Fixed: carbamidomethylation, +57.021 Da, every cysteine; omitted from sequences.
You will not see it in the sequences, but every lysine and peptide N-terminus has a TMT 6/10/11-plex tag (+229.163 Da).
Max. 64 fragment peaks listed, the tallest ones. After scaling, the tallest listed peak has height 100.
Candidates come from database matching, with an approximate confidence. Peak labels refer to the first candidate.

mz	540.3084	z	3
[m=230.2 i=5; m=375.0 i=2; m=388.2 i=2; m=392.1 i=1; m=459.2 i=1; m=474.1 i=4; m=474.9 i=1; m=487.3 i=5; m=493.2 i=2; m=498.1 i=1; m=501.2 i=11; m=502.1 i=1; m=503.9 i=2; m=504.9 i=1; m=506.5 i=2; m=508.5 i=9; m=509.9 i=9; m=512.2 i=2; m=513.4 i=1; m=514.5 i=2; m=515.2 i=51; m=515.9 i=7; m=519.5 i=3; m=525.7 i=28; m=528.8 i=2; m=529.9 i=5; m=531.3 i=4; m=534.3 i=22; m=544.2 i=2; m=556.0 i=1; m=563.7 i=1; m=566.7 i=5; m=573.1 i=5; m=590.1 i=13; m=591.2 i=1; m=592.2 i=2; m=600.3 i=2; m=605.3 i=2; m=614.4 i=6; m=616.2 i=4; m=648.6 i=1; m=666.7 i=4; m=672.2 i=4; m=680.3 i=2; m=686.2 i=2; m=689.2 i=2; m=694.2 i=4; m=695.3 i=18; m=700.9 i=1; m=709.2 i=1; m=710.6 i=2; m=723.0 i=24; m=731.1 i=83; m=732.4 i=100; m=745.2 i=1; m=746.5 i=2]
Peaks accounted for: 493.2 -> y(4) | 590.1 -> y(5) | 474.1 -> y(6) 2+ | 566.7 -> y(8) 2+ | 616.2 -> y(9) 2+ | 666.7 -> y(10) 2+ | 388.2 -> b(2) | 487.3 -> b(3) | 672.2 -> b(5) | 515.2 -> b(6) 2+ | 614.4 -> b(8) 2+ | 694.2 -> b(9) 2+ | 723.0 -> b(10) 2+ | 534.3 -> p-H2O 3+ | 591.2 -> y(5) 13C
Assignment: GTVGQKPTCGR - 99%
Molecular formula: C62[13C]8H121N19[15N]2O20S | Calculated monoisotopic mass: 1617.9027 Da | Protein's organism: Mus musculus

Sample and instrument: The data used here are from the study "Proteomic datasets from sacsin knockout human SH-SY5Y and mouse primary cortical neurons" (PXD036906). The sample was obtained from Mus musculus. Proteins were subjected to digestion with trypsin. Fragmentation technique: CID. Fragments were measured at unit resolution, so match them within 0.5 m/z.